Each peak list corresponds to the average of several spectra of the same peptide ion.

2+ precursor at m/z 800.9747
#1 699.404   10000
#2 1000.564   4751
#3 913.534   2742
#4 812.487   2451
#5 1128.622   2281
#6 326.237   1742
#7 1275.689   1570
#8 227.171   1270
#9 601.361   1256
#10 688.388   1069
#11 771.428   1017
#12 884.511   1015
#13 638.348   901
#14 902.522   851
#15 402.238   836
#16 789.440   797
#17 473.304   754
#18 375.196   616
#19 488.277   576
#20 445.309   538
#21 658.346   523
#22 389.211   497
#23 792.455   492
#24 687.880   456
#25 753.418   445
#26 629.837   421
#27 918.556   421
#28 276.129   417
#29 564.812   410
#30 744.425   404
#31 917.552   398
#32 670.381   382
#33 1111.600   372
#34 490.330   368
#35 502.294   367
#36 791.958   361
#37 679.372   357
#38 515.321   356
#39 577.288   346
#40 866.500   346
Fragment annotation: 402.238 y4+, 515.321 y5+, 699.404 y7+, 812.487 y8+, 913.534 y9+, 1000.564 y10+, 1128.622 y11+, 564.812 y11++, 1275.689 y12+, 638.348 y12++, 687.880 y13++, 744.425 y14++, 227.171 b2+, 326.237 b3+, 473.304 b4+, 601.361 b5+, 688.388 b6+, 789.440 b7+, 902.522 b8+, 1111.600 y11-NH3+, 629.837 y12-NH3++, 679.372 y13-NH3++, 670.381 b6-H2O+, 771.428 b7-H2O+, 884.511 b8-H2O+, 445.309 a4+, 791.958 p-H2O++, 792.455 p-NH3++, 276.129 int(FQ), 375.196 int(VFQ), 488.277 int(LVFQ)
Proposed sequence: LLVFQSTLPSLGIGR
Confidence in the match: near certain
Mods: none
Formula: C74H125N19O20
Theoretical neutral mass: 1599.9348 Da
Explained intensity: 92%
Bond coverage: 10 of 14

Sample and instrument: The analysed material came from Zea mays. How were the ions fragmented? By CID.